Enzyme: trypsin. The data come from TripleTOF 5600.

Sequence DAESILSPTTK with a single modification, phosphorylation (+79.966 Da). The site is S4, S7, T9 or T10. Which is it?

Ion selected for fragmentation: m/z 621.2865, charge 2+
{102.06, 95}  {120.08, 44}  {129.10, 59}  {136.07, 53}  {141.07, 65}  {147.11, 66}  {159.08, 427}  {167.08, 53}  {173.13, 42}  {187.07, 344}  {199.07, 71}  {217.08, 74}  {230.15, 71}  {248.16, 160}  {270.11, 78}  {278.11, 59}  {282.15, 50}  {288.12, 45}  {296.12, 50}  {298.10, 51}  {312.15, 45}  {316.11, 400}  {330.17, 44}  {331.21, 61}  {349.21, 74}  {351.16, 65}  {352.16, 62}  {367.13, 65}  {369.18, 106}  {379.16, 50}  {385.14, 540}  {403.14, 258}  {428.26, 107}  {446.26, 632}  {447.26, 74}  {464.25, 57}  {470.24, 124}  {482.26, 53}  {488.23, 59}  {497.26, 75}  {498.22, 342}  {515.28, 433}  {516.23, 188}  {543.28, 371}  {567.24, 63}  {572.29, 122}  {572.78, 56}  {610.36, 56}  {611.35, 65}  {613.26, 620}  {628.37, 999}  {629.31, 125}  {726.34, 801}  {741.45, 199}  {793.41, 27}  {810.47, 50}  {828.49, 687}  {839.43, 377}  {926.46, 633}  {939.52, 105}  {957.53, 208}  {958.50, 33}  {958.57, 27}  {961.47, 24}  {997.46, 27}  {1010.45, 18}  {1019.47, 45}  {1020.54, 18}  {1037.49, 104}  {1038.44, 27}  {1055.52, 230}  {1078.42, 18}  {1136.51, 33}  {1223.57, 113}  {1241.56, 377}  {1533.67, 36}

The residue carrying it is S7: DAESILS(+79.97)PTTK. Evidence: y3 at 349.21 and y4 at 446.26. Fits S7. Does not fit T9. There is a fit between y5 at 613.26, y6 at 726.34 and y7 at 839.43 and S7, and none between y5 at 613.26, y6 at 726.34 and y7 at 839.43 and S4. The ions y2 at 248.16, y3 at 349.21 and y4 at 446.26 fit S7 and not T10.

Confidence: 0.99
Peaks accounted for: 147.11 is y1, 248.16 is y2, 349.21 is y3, 446.26 is y4, 613.26 is y5, 726.34 is y6, 839.43 is y7, 926.46 is y8, 1055.52 is y9, 187.07 is b2, 316.11 is b3, 403.14 is b4, 516.23 is b5, 629.31 is b6, 129.10 is y1-H2O, 230.15 is y2-H2O, 428.26 is y4-H2O, 515.28 is y5-H3PO4, 628.37 is y6-H3PO4, 741.45 is y7-H3PO4, 828.49 is y8-H3PO4, 957.53 is y9-H3PO4, 1037.49 is y9-H2O, 298.10 is b3-H2O, 385.14 is b4-H2O, 498.22 is b5-H2O, 997.46 is b10-H3PO4, 159.08 is a2, 288.12 is a3, 488.23 is a5, 572.29 is p-H3PO4^2, 1241.56 is p, 199.07 is ES-H2O internal, 217.08 is ES internal